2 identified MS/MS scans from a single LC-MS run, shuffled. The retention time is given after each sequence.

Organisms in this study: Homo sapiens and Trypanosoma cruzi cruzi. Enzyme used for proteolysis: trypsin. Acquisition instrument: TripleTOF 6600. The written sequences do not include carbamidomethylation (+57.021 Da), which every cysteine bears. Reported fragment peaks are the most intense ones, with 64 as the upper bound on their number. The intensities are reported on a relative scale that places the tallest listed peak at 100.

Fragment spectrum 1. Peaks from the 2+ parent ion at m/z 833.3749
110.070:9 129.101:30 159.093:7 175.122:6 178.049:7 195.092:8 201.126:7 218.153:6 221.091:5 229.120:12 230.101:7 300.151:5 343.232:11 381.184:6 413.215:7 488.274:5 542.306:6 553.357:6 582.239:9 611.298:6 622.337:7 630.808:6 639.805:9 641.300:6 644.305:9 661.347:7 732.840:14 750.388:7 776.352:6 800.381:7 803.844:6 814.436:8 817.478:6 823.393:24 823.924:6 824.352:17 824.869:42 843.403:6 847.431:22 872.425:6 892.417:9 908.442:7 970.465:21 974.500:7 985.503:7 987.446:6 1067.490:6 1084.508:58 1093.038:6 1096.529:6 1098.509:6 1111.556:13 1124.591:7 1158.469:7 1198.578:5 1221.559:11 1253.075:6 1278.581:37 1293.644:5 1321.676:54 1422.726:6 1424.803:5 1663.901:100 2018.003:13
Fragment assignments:
- y1 +R, 175.122
- y7, 823.393
- y8 +F, 970.465
- y9 +N, 1084.508
- y10 +H, 1221.559
- y10(2+), 611.298
- y11 +G, 1278.581
- y11(2+), 639.805
- y12(2+) +W, 732.840
- y13(2+) +S, 776.352
- b5, 582.239
- b10, 1158.469
- y9-NH3, 1067.490
- precursor-H2O(2+), 824.352
- precursor-NH3(2+), 824.869
- imm H, 110.070
- imm W, 159.093
Top hit: NSWGHNFGEEGYIR, probability 99%
tR = 20.4 min

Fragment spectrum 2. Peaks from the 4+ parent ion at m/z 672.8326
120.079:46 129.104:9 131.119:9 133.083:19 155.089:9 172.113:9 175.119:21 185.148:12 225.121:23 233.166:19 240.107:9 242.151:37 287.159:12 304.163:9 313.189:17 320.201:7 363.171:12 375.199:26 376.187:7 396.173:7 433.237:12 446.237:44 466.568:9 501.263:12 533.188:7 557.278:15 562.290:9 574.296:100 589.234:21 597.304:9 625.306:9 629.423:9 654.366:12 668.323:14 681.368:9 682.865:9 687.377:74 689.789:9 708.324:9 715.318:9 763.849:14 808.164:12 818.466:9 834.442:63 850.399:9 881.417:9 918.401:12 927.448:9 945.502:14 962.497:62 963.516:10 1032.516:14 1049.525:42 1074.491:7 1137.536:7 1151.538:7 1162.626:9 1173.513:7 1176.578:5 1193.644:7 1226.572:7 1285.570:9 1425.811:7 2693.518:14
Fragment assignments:
- y1 +R, 175.119
- y2 +E, 304.163
- y3 +A, 375.199
- y4 +A, 446.237
- y5 +Q, 574.296
- y6 +L, 687.377
- y7 +F, 834.442
- y8 +Q, 962.497
- y9 +S, 1049.525
- y10 +I, 1162.626
- b2 +IQ, 242.151
- b3 +A, 313.189
- b5 +ST, 501.263
- b13(2+), 763.849
- y5-NH3, 557.278
- y9-NH3, 1032.516
- b2-NH3, 225.121
- precursor-H2O(4+), 668.323
- imm F, 120.079
Top hit: IQASTM(ox)AFKQM(ox)EQISQFLQAAER, probability 99%
tR = 24.2 min